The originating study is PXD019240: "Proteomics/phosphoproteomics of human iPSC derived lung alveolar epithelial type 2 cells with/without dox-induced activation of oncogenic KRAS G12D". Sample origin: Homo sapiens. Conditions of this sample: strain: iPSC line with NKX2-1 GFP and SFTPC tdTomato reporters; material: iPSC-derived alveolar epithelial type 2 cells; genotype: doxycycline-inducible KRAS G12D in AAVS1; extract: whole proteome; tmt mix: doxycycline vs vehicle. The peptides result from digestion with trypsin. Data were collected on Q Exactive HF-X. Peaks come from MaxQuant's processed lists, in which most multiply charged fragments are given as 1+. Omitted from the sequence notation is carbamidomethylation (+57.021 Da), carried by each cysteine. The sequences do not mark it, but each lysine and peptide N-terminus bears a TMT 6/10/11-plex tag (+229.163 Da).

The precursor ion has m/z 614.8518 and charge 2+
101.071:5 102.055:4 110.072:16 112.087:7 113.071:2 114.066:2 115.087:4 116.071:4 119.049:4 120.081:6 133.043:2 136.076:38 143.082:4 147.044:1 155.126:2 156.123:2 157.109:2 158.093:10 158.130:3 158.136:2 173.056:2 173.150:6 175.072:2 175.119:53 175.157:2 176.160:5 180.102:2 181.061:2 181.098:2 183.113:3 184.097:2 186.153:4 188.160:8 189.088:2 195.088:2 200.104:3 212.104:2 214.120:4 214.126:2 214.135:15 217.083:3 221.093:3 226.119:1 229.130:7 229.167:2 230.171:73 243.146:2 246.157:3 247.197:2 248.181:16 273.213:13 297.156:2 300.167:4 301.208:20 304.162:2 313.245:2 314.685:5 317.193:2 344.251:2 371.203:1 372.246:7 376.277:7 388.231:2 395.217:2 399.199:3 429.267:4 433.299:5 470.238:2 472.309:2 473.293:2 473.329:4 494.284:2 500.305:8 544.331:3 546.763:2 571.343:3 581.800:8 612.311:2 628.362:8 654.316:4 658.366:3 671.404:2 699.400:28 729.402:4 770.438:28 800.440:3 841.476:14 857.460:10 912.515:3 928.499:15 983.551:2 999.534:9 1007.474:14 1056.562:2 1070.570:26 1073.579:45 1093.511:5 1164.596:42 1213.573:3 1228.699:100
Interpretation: AAGAAGAAAAAAR (prob. 99%)
Bonds covered: 12 of 12
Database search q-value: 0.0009
Protein match: Uncharacterized protein C2orf72 (C2orf72, A6NCS6)
Species: Homo sapiens
Neutral mass: 1227.689 Da
Residues whose order the peaks leave open: none
Labelled peaks: 112.087: R-NH3 immonium | 157.109: y1-H2O | 158.093: y1-NH3 | 175.119: y1 | 200.104: int AGA | 214.120: int AAA | 229.130: y2-NH3 | 230.171: cleaved tag | 246.157: y2 | 273.213: a1 | 300.167: y3-NH3 | 301.208: b1 | 317.193: y3 | 344.251: a2 | 371.203: y4-NH3 | 372.246: b2 | 388.231: y4 | 429.267: b3 | 472.309: a4 | 500.305: b4 | 571.343: b5 | 628.362: b6 | 658.366: y8 | 671.404: a7 | 699.400: b7 | 729.402: y9 | 770.438: b8 | 800.440: y10 | 841.476: b9 | 857.460: y11 | 912.515: b10 | 928.499: y12 | 983.551: b11 | 1228.699: precursor